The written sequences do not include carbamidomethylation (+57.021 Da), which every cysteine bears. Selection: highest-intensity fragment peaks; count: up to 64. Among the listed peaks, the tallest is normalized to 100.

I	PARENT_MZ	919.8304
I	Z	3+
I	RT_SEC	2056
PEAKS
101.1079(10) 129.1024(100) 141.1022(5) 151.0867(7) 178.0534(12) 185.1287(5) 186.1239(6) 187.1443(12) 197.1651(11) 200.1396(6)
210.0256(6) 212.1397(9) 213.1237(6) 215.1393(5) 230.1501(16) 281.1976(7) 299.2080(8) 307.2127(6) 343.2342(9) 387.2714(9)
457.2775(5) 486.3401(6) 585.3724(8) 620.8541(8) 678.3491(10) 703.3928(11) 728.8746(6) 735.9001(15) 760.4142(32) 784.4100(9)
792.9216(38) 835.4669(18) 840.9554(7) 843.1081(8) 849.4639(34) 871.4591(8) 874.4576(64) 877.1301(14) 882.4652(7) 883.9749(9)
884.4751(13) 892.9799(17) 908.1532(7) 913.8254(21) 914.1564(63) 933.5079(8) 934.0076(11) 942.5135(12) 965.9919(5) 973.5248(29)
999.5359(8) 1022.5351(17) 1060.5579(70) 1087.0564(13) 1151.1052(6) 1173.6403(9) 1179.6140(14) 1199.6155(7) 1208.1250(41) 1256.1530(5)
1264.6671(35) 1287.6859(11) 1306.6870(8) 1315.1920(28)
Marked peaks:
| m/z | ion |
|---|---|
| 387.2714 | y3 +RVL |
| 486.3401 | y4 +V |
| 703.3928 | y6 +GC |
| 760.4142 | y7 +G |
| 874.4576 | y8 +N |
| 973.5248 | y9 +V |
| 1060.5579 | y10 +S |
| 1173.6403 | y11 +I |
| 1287.6859 | y12 +N |
| 965.9919 | y17(2+) |
| 1022.5351 | y18(2+) +I |
| 1087.0564 | y19(2+) +E |
| 1151.1052 | y20(2+) +K |
| 1179.6140 | y21(2+) +G |
| 1208.1250 | y22(2+) +G |
| 1264.6671 | y23(2+) +L |
| 1315.1920 | y24(2+) +T |
| 877.1301 | y24(3+) |
| 230.1501 | b2 +KT |
| 343.2342 | b3 +L |
| 457.2775 | b5 +GG |
| 585.3724 | b6 +K |
| 620.8541 | b11(2+) |
| 735.9001 | b13(2+) +TE |
| 792.9216 | b14(2+) +N |
| 849.4639 | b15(2+) +I |
| 892.9799 | b16(2+) +S |
| 942.5135 | b17(2+) +V |
| 999.5359 | b18(2+) +N |
| 1199.6155 | y22-NH3(2+) |
| 1256.1530 | y23-NH3(2+) |
| 1306.6870 | y24-NH3(2+) |
| 212.1397 | b2-H2O |
| 213.1237 | b2-NH3 |
| 784.4100 | b14-NH3(2+) |
| 840.9554 | b15-NH3(2+) |
| 883.9749 | b16-H2O(2+) |
| 933.5079 | b17-H2O(2+) |
| 934.0076 | b17-NH3(2+) |
| 101.1079 | a1 |
| 913.8254 | parent-H2O(3+) |
| 914.1564 | parent-NH3(3+) |
| 186.1239 | int. GK |
| 187.1443 | int. TL-CO |
| 215.1393 | int. TL |
| 884.4751 | b16-H2O(2+)+i |
Suggested sequence: KTLGGKEIRQETENISVNGGCVRVL
Match confidence: high
Error: +3.3 ppm
Bonds covered: 18 of 24
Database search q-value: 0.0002
Protein match: VWFC domain-containing protein (BOX15_Mlig025292g3, A0A267DTH6)
Precursor neutral mass: 2756.469 Da
Order taken from the database: R9-E11, T12-E13, G20-C21, R23-L25

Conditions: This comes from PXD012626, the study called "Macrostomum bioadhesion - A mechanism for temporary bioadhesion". The sample is from Macrostomum lignano. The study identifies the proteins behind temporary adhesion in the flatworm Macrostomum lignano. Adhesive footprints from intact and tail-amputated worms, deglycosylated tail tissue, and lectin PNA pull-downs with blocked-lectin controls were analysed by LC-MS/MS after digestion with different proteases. Sample details: strain: DV1; material: tail tissue; extract: deglycosylated. Protease: Lys-N. Run on Q Exactive, fragmented with HCD.